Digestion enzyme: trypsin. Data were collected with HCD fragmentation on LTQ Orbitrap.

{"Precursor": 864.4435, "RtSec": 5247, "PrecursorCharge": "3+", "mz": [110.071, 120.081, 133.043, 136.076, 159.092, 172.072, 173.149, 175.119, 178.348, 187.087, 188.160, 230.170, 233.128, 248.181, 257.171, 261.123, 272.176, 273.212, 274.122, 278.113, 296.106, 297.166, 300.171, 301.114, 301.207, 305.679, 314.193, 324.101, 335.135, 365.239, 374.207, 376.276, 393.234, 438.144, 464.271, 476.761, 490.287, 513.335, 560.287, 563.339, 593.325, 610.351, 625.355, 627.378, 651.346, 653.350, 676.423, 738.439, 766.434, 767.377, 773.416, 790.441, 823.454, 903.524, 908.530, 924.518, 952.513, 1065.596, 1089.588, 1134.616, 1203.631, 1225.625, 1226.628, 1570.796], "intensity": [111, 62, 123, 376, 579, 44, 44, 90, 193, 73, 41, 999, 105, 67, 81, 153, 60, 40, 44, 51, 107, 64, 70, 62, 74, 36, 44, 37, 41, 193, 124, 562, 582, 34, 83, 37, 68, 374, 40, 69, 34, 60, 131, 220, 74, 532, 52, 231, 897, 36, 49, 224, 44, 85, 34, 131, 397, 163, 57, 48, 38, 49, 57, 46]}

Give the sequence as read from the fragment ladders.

Precursor (3+) at m/z 864.4435: neutral mass 2590.309 Da.

Series: y; read from: C-terminus; start: water plus a proton (19.018):
y1 376.276: +357.258 = K(+229.16)
y2 513.335: +137.059 = H
y3 627.378: +114.043 = N
y4 790.441: +163.063 = Y
y5 903.524: +113.083 = L/I
y(n) 1089.588: +186.064 = possibly W, or A + D, or E + G (order not shown)
y(n) 1203.631: +114.043 = N
Intact peptide (MH+) less the final y ion: 1387.68 = an unresolved gap

Starting from a proton (1.007), the b series reads from the N-terminus:
b1 393.234: +392.227 = Y with the terminal +229.16
b2 490.287: +97.053 = P
b3 653.350: +163.063 = Y
b4 766.434: +113.084 = L/I
b5 952.513: +186.079 = W
b6 1065.596: +113.083 = L/I
b7 1225.625: +160.029 = C(+57.02)

From b 1225.625, y 1203.631 and the neutral mass: 163.07 = Y

Putting the steps together: (tmt)-YPYLWLC(cam)YN[186.064]LYNHK(tmt). This is not a full sequence. L = Leu or Ile.

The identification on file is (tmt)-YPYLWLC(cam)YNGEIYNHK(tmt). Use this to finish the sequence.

186.064 Da is GE, whose residues add up to 186.064.
Whole peptide: calculated 2590.308 Da, measured 2590.309.

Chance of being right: 0.99
Peak assignments:
- 110.071: imm H
- 133.043: imm C(cam)
- 136.076: imm Y
- 159.092: imm W
- 172.072: int. NG
- 230.170: cleaved tag
- 233.128: int. PY-CO
- 257.171: y2++
- 261.123: int. PY
- 272.176: int. LW-CO
- 274.122: int. LC(cam)
- 278.113: int. YN
- 296.106: int. C(cam)Y-CO
- 300.171: int. LW
- 301.114: int. NGE
- 305.679: y3-NH3++
- 314.193: y3++
- 324.101: int. C(cam)Y
- 335.135: int. YNG
- 365.239: a1
- 374.207: int. PYL
- 376.276: y1
- 393.234: b1
- 438.144: int. C(cam)YN
- 490.287: b2
- 513.335: y2
- 560.287: int. PYLW
- 610.351: y3-NH3
- 625.355: a3
- 627.378: y3
- 653.350: b3
- 738.439: a4
- 766.434: b4
- 773.416: y4-NH3
- 790.441: y4
- 903.524: y5
- 924.518: a5
- 952.513: b5
- 1065.596: b6
- 1089.588: y7
- 1203.631: y8
- 1225.625: b7
- 1226.628: b7 13C